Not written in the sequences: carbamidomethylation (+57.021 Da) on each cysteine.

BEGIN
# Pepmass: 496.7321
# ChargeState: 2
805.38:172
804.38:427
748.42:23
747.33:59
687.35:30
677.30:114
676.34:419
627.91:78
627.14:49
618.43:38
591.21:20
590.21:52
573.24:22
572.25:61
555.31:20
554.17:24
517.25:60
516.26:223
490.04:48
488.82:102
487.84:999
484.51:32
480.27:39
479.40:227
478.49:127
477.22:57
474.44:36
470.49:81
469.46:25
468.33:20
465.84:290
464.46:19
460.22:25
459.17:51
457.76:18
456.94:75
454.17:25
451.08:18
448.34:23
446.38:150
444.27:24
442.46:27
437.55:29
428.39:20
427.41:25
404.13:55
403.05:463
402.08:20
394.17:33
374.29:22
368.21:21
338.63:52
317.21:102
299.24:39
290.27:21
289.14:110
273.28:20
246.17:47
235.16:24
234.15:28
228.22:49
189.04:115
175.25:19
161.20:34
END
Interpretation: TSGACLNNR
Confidence: confident
Could also be: nothing close
Molecular formula: C37H65N15O15S
Calculated monoisotopic mass: 991.4505 Da
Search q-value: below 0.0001
Neutral mass: 991.450 Da
Residues whose order the peaks leave open: N8-R9
Explained peaks:
189.04: b2
246.17: b3
289.14: y2
317.21: b4
403.05: y3
404.13: y3+i
446.38: y8^2
459.17: b5-H2O
477.22: b5
487.84: parent-H2O^2
516.26: y4
517.25: y4+i
572.25: b6-H2O
573.24: b6-H2O+i
590.21: b6
591.21: b6+i
676.34: y5
677.30: y5+i
687.35: b7-NH3
747.33: y6
748.42: y6+i
804.38: y7
805.38: y7+i

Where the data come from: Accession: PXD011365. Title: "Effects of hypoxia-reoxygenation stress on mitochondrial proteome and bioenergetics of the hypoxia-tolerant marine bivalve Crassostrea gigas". The sample under study is from Magallana gigas. Protein cleavage by trypsin. MS2 resolution: low (0.5 m/z tolerance).